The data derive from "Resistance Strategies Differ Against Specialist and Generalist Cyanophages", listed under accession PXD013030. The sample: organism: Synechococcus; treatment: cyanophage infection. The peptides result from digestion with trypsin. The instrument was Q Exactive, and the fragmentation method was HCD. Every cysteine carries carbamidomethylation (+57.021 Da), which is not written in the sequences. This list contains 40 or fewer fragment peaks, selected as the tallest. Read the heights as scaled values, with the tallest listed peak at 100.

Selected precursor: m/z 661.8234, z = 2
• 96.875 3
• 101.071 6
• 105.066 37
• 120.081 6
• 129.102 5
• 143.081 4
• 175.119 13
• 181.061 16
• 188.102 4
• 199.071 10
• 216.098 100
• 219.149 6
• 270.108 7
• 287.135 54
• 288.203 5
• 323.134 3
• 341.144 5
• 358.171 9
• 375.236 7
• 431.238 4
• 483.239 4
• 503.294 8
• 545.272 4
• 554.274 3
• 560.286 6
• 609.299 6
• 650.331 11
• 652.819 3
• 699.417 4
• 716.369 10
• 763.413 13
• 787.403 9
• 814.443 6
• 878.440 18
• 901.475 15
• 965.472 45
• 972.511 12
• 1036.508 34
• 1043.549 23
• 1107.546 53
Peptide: SQAASDLM[Oxidation]QSIR (99%)
Calculated mass: 1321.6296 Da
Error: +2.0 ppm
Backbone bonds with an ion: 10 of 11
Order taken from the database: S1-Q2
Interpreted peaks: 101.071: imm(Q) | 143.081: int(AA) | 175.119: y1+ | 188.102: a2+ | 199.071: b2-NH3+ | 216.098: b2+ | 270.108: b3-NH3+ | 287.135: b3+ | 288.203: y2+ | 341.144: b4-NH3+ | 358.171: b4+ | 375.236: y3+ | 483.239: y8++ | 503.294: y4+ | 545.272: y10-H2O++ | 554.274: y10++ | 609.299: y11-H2O++ | 650.331: y5+ | 652.819: precursor-H2O++ | 699.417: y6-CH4SO+ | 763.413: y6+ | 814.443: y7-CH4SO+ | 878.440: y7+ | 901.475: y8-CH4SO+ | 965.472: y8+ | 972.511: y9-CH4SO+ | 1036.508: y9+ | 1043.549: y10-CH4SO+ | 1107.546: y10+